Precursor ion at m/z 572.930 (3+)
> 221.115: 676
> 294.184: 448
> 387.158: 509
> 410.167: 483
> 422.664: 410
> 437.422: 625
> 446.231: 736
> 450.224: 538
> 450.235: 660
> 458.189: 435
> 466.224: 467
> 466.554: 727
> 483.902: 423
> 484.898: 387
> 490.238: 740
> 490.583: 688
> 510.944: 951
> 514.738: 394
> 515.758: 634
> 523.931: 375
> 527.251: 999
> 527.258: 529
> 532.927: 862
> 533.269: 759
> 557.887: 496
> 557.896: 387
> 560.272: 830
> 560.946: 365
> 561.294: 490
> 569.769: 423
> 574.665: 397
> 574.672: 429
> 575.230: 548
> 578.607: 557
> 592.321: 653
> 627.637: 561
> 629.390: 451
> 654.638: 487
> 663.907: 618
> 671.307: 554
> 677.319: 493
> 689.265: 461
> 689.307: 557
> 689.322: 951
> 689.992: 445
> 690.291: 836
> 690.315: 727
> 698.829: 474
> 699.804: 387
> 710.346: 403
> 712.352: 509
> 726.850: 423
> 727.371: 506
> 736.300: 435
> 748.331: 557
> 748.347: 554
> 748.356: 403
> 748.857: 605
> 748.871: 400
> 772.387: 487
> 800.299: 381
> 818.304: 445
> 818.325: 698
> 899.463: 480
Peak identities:
446.231  y4
560.272  y5
689.322  y6
899.463  y8
450.235  y8++
575.230  b5
689.265  b6
818.325  b7
458.189  b8++
514.738  b9++
736.300  b13++
671.307  y6-H2O
800.299  b7-H2O
First choice: DDKSENEPIENEAAR (confidence 0.99)
Share of listed intensity explained: 21%
Organism: Mus musculus
Neutral mass: 1715.768 Da

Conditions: Taxon: Mus musculus. Experimental condition: material: liver; extract: endogenous peptide extract. Protease treatment was omitted before the peptides were measured. The peptides were measured on timsTOF HT.